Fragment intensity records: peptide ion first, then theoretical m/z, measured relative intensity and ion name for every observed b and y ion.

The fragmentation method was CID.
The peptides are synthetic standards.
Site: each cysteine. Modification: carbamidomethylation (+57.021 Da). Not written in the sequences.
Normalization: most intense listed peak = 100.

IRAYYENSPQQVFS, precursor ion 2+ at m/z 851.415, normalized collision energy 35
253.118 2 y2
270.192 2 b2
341.230 1 b3
352.187 1 y3
480.245 2 y4
499.241 1 b8 2+
504.293 5 b4
608.304 2 y5
611.796 2 b10 2+
667.356 20 b5
675.826 16 b11 2+
705.357 19 y6
725.360 100 b12 2+
792.389 9 y7
796.399 9 b6
798.894 86 b13 2+
906.432 4 y8
910.442 14 b7
997.474 27 b8
1035.474 4 y9
1094.526 1 b9
1198.537 5 y10
1222.585 9 b10
1350.644 13 b11
1361.601 1 y11
1432.638 4 y12
1449.712 9 b12
1596.781 1 b13

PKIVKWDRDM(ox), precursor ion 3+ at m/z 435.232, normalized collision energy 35
166.053 4 y1
170.123 1 b3 2+
219.657 1 b4 2+
226.155 19 b2
276.608 1 y4 2+
281.080 2 y2
283.705 13 b5 2+
339.239 10 b3
369.647 19 y5 2+
376.745 13 b6 2+
437.181 1 y3
438.307 4 b4
483.229 14 y7 2+
512.309 3 b8 2+
539.771 100 y8 2+
552.208 22 y4
566.402 11 b5
569.822 23 b9 2+
603.819 73 y9 2+
738.288 29 y5
752.482 1 b6
866.383 5 y6
867.509 2 b7
965.451 1 y7
1078.535 1 y8

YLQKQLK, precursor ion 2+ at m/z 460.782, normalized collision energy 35
147.113 13 y1
260.197 12 y2
267.158 1 b4 2+
277.155 31 b2
322.708 5 y5 2+
331.187 7 b5 2+
379.250 29 y6 2+
388.255 25 y3
405.213 23 b3
516.350 41 y4
533.308 14 b4
644.409 100 y5
661.367 11 b5
757.493 15 y6
774.451 36 b6